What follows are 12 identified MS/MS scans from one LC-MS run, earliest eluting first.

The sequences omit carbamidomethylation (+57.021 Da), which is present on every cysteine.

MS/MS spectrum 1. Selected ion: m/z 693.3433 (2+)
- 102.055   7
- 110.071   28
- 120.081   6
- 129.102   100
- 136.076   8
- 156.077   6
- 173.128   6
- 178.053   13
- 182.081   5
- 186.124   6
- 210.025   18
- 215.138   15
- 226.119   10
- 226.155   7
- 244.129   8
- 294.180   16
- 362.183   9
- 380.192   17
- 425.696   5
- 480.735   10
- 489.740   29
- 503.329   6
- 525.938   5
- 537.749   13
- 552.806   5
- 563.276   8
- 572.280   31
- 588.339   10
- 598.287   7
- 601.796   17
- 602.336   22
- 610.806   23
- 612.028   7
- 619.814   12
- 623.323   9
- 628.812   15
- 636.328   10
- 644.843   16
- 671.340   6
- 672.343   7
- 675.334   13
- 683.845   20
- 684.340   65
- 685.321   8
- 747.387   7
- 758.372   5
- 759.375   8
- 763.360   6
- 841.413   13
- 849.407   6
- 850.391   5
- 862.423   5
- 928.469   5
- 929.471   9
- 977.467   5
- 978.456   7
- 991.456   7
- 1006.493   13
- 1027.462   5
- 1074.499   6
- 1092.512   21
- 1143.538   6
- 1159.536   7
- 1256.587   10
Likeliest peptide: ELHSRPEQDKF, 99%
Mods: none; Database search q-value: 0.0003; Precursor neutral mass: 1384.672 Da; Residues the ladder does not order: S4-R5, P6-E7
Fragment annotation: 684.340 (precursor-H2O++) | 572.280 (y9++) | 110.071 (immonium H) | 610.806 (b10++) | 1092.512 (b9) | 601.796 (b10-H2O++) | 380.192 (b3) | 294.180 (y2) | 215.138 (a2) | 628.812 (y10++) | 537.749 (b9-H2O++) | 1006.493 (y8) | 619.814 (y10-H2O++) | 480.735 (b8-NH3++) | 362.183 (b3-H2O) | 623.323 (b5) | 563.276 (y9-H2O++) | 244.129 (int(DK)) | 102.055 (a1) | 1143.538 (y9) | 849.407 (b7) | 763.360 (y6) | 1074.499 (b9-H2O) | 120.081 (immonium F) | 977.467 (b8)

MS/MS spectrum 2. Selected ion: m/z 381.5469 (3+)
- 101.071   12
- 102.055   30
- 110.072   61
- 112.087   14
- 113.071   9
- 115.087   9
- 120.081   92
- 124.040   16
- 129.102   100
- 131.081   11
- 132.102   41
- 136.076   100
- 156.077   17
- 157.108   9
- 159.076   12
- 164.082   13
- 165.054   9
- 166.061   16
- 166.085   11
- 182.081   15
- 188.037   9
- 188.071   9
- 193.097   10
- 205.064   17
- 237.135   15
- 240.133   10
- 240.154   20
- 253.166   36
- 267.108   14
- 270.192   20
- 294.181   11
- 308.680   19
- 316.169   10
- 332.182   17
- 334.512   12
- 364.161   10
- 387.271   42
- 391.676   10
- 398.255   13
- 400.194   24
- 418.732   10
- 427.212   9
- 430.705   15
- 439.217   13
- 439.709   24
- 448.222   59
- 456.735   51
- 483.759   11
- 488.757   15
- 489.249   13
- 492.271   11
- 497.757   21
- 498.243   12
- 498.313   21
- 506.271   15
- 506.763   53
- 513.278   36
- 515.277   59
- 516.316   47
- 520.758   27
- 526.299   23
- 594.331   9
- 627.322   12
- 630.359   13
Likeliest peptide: IRQDNERVL, 99%
Mods: none; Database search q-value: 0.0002; Precursor neutral mass: 1141.619 Da; Residues the ladder does not order: none
Fragment annotation: 448.222 (b7-NH3++) | 515.277 (y8++) | 506.763 (y8-NH3++) | 456.735 (b7++) | 516.316 (y4) | 387.271 (y3) | 132.102 (y1) | 253.166 (b2-NH3) | 513.278 (b4) | 102.055 (immonium E) | 400.194 (int(RQD)) | 497.757 (b8-NH3++) | 270.192 (b2) | 506.271 (b8++) | 112.087 (immonium R-NH3) | 630.359 (y5) | 398.255 (b3) | 101.071 (immonium Q) | 627.322 (b5)

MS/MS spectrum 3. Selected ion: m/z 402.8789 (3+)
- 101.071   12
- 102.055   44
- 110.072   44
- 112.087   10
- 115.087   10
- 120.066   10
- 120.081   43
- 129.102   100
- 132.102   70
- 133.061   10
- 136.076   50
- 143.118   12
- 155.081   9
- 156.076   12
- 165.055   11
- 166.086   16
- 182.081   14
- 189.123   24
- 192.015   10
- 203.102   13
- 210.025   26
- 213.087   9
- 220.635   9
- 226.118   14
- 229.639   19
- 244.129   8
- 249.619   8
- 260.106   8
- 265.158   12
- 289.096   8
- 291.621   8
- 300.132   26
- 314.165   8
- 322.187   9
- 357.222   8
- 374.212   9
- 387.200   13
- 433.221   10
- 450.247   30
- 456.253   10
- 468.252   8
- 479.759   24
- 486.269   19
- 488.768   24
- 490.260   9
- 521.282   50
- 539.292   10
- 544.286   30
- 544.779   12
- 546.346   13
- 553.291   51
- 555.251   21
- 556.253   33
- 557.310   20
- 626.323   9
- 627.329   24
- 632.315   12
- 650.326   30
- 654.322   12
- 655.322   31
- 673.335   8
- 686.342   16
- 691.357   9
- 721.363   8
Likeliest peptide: TERVAEAQRF, 99%
Mods: none; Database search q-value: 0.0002; Precursor neutral mass: 1205.615 Da; Residues the ladder does not order: none
Fragment annotation: 553.291 (y9++) | 521.282 (y4) | 102.055 (immonium E) | 120.081 (immonium F) | 450.247 (y3) | 650.326 (y5) | 544.286 (y9-H2O++) | 479.759 (y8-H2O++) | 488.768 (y8++) | 557.310 (b5) | 486.269 (b4) | 686.342 (b6) | 166.086 (y1) | 203.102 (a2) | 387.200 (b3) | 632.315 (y5-H2O) | 101.071 (immonium Q) | 544.779 (y9-NH3++) | 456.253 (int(ERVA)) | 433.221 (y3-NH3) | 539.292 (b5-H2O) | 112.087 (immonium R-NH3) | 322.187 (y2) | 213.087 (b2-H2O) | 468.252 (b4-H2O) | 721.363 (y6)

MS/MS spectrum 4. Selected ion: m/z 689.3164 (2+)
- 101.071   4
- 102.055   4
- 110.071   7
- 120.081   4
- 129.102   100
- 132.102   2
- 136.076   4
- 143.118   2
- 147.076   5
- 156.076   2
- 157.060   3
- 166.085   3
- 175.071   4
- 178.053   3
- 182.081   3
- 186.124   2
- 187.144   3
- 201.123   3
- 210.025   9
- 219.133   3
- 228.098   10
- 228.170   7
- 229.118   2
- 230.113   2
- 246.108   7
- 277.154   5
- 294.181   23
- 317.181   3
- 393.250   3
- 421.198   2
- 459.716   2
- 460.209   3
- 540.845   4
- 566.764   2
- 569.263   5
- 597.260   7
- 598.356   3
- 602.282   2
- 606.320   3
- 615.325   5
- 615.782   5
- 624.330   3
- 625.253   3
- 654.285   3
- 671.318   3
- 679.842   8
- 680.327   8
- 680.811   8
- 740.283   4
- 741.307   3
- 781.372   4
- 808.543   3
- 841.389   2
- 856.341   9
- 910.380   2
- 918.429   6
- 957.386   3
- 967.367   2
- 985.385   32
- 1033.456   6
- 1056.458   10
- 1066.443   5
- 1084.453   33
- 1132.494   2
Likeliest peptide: SSAVDHGSDEVKF, 99%
Mods: none; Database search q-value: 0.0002; Precursor neutral mass: 1376.618 Da; Residues the ladder does not order: none
Fragment annotation: 1084.453 (b11) | 985.385 (b10) | 294.181 (y2) | 228.098 (b3-H2O) | 1056.458 (a11) | 856.341 (b9) | 680.811 (precursor-NH3++) | 246.108 (b3) | 597.260 (b6) | 110.071 (immonium H) | 228.170 (int(VK)) | 918.429 (y8) | 1033.456 (y9) | 1066.443 (b11-H2O) | 147.076 (a2) | 569.263 (a6) | 277.154 (y2-NH3) | 781.372 (y7) | 175.071 (b2) | 120.081 (immonium F) | 102.055 (immonium E) | 393.250 (y3) | 654.285 (b7) | 741.307 (b8) | 166.085 (y1) | 201.123 (int(EV-CO)) | 460.209 (b5) | 957.386 (a10) | 157.060 (b2-H2O) | 967.367 (b10-H2O) | 459.716 (y8++) | 602.282 (y11++) | 229.118 (int(EV)) | 566.764 (y10++)

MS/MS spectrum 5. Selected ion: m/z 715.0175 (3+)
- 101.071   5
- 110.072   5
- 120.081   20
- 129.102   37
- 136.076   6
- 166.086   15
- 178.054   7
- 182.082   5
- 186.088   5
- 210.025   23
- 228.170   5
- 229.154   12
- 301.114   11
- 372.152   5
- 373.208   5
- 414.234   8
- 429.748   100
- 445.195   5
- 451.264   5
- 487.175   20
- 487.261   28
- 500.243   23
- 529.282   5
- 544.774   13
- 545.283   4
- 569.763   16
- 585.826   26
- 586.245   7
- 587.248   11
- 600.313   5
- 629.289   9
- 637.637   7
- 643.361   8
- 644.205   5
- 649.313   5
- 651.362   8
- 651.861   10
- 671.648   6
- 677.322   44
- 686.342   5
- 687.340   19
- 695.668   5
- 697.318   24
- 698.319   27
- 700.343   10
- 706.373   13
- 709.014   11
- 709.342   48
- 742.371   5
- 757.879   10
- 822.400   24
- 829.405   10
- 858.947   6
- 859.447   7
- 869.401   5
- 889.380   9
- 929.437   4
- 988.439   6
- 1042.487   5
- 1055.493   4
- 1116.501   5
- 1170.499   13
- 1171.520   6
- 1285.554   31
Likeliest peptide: REVDEISPEDDQRANRTL, 90%
Mods: none; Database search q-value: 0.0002; Precursor neutral mass: 2142.031 Da; Residues the ladder does not order: R1-E2, V3-D4, P8-E9, Q12-L18
Fragment annotation: 429.748 (y7++) | 709.342 (precursor-NH3+++) | 1285.554 (b11) | 487.261 (y8++) | 822.400 (y14++) | 500.243 (b4) | 544.774 (y9++) | 709.014 (precursor-H2O+++) | 757.879 (y13++) | 829.405 (b7) | 629.289 (b5) | 649.313 (y11-NH3++) | 101.071 (immonium Q) | 742.371 (b6) | 445.195 (int(DEIS)) | 1055.493 (b9) | 929.437 (y16++)

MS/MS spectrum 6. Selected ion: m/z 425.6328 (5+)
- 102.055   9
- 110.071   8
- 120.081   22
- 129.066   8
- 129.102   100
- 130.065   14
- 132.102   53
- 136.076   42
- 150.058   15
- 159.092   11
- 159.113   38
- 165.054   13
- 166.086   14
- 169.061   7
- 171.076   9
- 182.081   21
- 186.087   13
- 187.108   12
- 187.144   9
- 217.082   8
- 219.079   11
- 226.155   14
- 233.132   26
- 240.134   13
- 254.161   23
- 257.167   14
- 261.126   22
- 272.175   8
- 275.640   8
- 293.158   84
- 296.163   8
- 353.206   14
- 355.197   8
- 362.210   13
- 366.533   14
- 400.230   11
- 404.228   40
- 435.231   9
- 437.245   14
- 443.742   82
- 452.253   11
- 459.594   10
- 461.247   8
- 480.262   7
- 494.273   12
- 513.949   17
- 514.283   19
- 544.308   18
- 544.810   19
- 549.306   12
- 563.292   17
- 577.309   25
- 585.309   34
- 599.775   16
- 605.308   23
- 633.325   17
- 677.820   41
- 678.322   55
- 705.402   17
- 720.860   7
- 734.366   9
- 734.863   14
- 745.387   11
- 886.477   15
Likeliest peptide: GQKRDPKEWIPRPPEKY, 90%
Mods: none; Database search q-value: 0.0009; Precursor neutral mass: 2123.128 Da; Residues the ladder does not order: G1-Q2, K3-D5, P6-W9, P11-R12, P13-K16
Fragment annotation: 293.158 (b5++) | 443.742 (y7++) | 136.076 (immonium Y) | 585.309 (b5) | 577.309 (int(PRPPE)) | 182.081 (y1) | 514.283 (y12+++ M+1) | 513.949 (y12+++) | 563.292 (b9++) | 705.402 (int(PRPPEK)) | 633.325 (y5) | 886.477 (y7) | 186.087 (b2) | 159.092 (immonium W) | 400.230 (int(KRD)) | 452.253 (int(PPEK)) | 102.055 (immonium E) | 435.231 (y7-NH3++) | 461.247 (b8-H2O++) | 296.163 (y7+++) | 355.197 (int(PKE)) | 169.061 (b2-NH3)

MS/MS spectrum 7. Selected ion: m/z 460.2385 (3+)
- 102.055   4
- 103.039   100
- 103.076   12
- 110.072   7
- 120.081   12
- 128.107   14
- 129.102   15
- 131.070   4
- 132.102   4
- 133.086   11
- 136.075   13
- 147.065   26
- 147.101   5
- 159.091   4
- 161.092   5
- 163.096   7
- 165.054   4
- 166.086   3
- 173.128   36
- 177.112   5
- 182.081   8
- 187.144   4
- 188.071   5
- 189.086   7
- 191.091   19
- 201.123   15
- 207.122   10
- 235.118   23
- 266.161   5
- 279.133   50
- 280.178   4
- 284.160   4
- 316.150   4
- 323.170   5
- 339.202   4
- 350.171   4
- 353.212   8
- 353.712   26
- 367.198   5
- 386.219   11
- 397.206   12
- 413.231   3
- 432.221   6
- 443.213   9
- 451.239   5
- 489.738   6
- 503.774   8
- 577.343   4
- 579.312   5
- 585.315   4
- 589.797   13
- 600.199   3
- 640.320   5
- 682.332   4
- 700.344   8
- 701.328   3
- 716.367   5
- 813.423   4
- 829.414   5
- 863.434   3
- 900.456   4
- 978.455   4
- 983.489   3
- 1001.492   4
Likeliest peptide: VTSLDFHKTAPY, 99%
Mods: none; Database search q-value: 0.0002; Precursor neutral mass: 1377.694 Da; Residues the ladder does not order: S3-L4, K8-T9
Fragment annotation: 279.133 (y2) | 173.128 (a2) | 201.123 (b2) | 136.075 (immonium Y) | 589.797 (y10++) | 120.081 (immonium F) | 182.081 (y1) | 110.072 (immonium H) | 489.738 (y8++) | 432.221 (y7++) | 579.312 (y5) | 640.320 (y11++) | 716.367 (y6) | 316.150 (int(SLD)) | 978.455 (y8) | 350.171 (y3) | 413.231 (int(FHK)) | 863.434 (y7)

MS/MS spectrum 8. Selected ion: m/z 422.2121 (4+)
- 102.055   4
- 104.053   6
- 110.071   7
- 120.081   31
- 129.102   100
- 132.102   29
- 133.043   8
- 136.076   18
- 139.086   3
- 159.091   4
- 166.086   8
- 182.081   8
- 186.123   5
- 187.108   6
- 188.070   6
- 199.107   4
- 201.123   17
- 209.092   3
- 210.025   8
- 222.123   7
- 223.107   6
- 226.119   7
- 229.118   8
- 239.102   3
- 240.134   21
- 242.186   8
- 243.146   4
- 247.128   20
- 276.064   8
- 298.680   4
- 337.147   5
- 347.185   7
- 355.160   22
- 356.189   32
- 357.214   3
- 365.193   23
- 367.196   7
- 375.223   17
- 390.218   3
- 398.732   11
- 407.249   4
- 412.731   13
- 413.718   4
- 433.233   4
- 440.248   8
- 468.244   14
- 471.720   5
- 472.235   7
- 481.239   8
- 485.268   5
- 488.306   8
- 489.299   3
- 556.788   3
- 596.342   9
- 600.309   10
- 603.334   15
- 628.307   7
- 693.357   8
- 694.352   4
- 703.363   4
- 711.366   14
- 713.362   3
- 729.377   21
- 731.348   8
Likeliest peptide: CDLGKAAKDVFNKGY, 99%
Mods: only the fixed ones; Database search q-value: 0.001; Precursor neutral mass: 1684.819 Da; Residues the ladder does not order: C1-D2, G4-K5, A6-V10
Fragment annotation: 120.081 (immonium F) | 136.076 (immonium Y) | 133.043 (a1) | 276.064 (b2) | 481.239 (y4) | 182.081 (y1) | 367.196 (y3) | 628.307 (y5) | 471.720 (b9-NH3++) | 413.718 (b8-H2O++) | 433.233 (y12+++) | 239.102 (y2) | 556.788 (y10++)

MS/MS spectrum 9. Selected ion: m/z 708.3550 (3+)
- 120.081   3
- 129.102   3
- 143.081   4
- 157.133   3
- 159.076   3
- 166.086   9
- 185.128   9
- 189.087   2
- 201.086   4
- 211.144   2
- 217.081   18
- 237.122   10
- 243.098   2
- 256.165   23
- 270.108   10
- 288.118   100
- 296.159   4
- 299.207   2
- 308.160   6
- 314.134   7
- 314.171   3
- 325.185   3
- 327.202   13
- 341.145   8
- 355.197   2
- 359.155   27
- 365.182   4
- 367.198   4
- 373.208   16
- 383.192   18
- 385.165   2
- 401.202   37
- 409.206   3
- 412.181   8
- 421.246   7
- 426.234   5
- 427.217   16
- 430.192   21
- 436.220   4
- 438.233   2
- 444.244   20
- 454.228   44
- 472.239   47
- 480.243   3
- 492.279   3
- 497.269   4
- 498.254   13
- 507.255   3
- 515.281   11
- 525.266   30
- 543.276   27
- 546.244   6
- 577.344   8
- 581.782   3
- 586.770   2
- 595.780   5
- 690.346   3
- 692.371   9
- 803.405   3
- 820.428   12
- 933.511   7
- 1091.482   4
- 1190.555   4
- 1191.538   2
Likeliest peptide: TKTKGDSDEEVIQDGVRVF, 90%
Mods: none; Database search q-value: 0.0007; Precursor neutral mass: 2122.043 Da; Residues the ladder does not order: T1-E10, G15-V18
Fragment annotation: 820.428 (y7) | 692.371 (y6) | 166.086 (y1) | 577.344 (y5) | 933.511 (y8) | 546.244 (b10++) | 595.780 (b11++) | 1091.482 (b10) | 1190.555 (b11) | 314.171 (b3-NH3) | 120.081 (immonium F) | 803.405 (y7-NH3) | 586.770 (b11-H2O++)

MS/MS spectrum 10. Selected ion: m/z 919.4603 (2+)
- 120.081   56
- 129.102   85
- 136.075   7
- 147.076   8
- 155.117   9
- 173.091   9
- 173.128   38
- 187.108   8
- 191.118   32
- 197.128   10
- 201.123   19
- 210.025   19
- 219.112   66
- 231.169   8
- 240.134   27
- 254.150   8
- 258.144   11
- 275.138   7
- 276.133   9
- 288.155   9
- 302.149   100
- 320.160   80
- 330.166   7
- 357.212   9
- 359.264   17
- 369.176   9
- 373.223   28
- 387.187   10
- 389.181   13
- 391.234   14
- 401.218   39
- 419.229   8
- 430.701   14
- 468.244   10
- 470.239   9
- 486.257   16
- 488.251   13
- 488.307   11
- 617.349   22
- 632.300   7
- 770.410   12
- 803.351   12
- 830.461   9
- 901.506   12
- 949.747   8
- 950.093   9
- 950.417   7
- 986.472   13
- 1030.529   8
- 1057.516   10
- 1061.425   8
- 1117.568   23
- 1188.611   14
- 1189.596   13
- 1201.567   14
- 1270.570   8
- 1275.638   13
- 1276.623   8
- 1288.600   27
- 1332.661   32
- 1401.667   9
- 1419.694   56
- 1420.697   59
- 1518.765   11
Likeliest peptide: FATVSGSASEANVEEKVL, 99%
Mods: none; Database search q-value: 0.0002; Precursor neutral mass: 1836.906 Da; Residues the ladder does not order: F1-A2, N12-V13, V17-L18
Fragment annotation: 302.149 (b3-H2O) | 320.160 (b3) | 219.112 (b2) | 1420.697 (y14 M+1) | 1419.694 (y14) | 120.081 (immonium F) | 401.218 (b4-H2O) | 173.128 (int(TV-CO)) | 191.118 (a2) | 1332.661 (y13) | 240.134 (int(EK-H2O)) | 1117.568 (y10) | 617.349 (y5) | 201.123 (int(TV)) | 359.264 (y3) | 486.257 (int(VEEK)) | 391.234 (a4) | 1188.611 (y11) | 488.251 (b5-H2O) | 1275.638 (y12) | 901.506 (y8) | 488.307 (y4) | 1518.765 (y15) | 258.144 (int(EK)) | 387.187 (int(EEK)) | 830.461 (y7) | 369.176 (int(EEK-H2O)) | 357.212 (int(EKV)) | 173.091 (int(AT)) | 288.155 (int(TVS)) | 231.169 (y2) | 1030.529 (y9) | 419.229 (b4) | 187.108 (int(VS)) | 632.300 (b7-H2O)

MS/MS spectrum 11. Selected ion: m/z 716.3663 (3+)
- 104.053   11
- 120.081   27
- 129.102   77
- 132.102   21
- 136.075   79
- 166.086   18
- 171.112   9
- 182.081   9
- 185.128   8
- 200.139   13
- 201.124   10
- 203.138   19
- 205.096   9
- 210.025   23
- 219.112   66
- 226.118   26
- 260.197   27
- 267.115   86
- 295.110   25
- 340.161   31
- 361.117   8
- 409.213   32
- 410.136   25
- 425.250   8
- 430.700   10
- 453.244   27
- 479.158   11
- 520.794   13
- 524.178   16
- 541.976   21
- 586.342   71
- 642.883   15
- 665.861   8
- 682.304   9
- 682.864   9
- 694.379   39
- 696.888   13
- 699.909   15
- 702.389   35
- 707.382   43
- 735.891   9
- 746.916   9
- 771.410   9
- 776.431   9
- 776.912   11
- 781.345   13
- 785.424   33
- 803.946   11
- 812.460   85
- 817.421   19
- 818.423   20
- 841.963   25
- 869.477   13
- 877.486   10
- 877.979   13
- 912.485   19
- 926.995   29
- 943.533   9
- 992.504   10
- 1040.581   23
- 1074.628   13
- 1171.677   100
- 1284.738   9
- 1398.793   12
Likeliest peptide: YMDNPQNLPSGSSRVGAIKL, 99%
Mods: none; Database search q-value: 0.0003; Precursor neutral mass: 2146.077 Da; Residues the ladder does not order: Y1-M2, P5-Q6, S10-I18
Fragment annotation: 1171.677 (y12) | 267.115 (a2) | 812.460 (y16++) | 136.075 (immonium Y) | 586.342 (y12++) | 340.161 (int(NPQ)) | 926.995 (y18++) | 453.244 (int(PQNL)) | 260.197 (y2) | 226.118 (int(PQ)) | 410.136 (b3) | 295.110 (b2) | 132.102 (y1) | 524.178 (b4) | 699.909 (y14++) | 642.883 (y13++) | 1074.628 (y11) | 869.477 (y17++) | 1398.793 (y14) | 803.946 (y16-NH3++) | 104.053 (immonium M) | 361.117 (int(MDN)) | 185.128 (int(AI))

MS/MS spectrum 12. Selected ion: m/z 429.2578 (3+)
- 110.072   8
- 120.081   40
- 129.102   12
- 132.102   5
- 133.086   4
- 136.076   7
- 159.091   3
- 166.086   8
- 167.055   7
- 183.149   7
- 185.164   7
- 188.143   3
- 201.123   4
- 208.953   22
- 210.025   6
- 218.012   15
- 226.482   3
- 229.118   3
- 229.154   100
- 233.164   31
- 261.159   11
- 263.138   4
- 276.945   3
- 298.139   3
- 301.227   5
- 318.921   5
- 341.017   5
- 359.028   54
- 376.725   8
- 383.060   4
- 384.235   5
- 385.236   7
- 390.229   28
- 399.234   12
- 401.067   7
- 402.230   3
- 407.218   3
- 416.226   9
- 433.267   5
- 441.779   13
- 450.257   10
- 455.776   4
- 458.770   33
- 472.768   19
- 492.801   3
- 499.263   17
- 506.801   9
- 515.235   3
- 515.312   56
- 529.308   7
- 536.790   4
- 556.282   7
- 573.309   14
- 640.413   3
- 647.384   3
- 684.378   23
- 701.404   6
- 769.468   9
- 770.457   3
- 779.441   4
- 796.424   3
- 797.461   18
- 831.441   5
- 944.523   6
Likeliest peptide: RVQDGKIFIPL, 99%
Mods: none; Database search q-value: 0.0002; Precursor neutral mass: 1284.752 Da; Residues the ladder does not order: R1-Q3
Fragment annotation: 229.154 (y2) | 120.081 (b2-NH3++) | 390.229 (b7-H2O++) | 684.378 (b6) | 472.768 (b8++) | 797.461 (b7) | 499.263 (b4) | 399.234 (b7++) | 769.468 (a7) | 529.308 (b9++) | 556.282 (b5) | 944.523 (b8) | 384.235 (b3) | 132.102 (y1)

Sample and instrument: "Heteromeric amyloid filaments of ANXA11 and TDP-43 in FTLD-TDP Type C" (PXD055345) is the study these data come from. Sample species: Homo sapiens. Sample details: material: prefrontal cortex, sarkosyl-insoluble filament extract; clinical group: FTLD-TDP type C; extract: sarkosyl-insoluble, chymotrypsin digest; fraction: 1. Proteolytic enzyme: chymotrypsin. Instrument = Q Exactive Plus; fragmentation = HCD.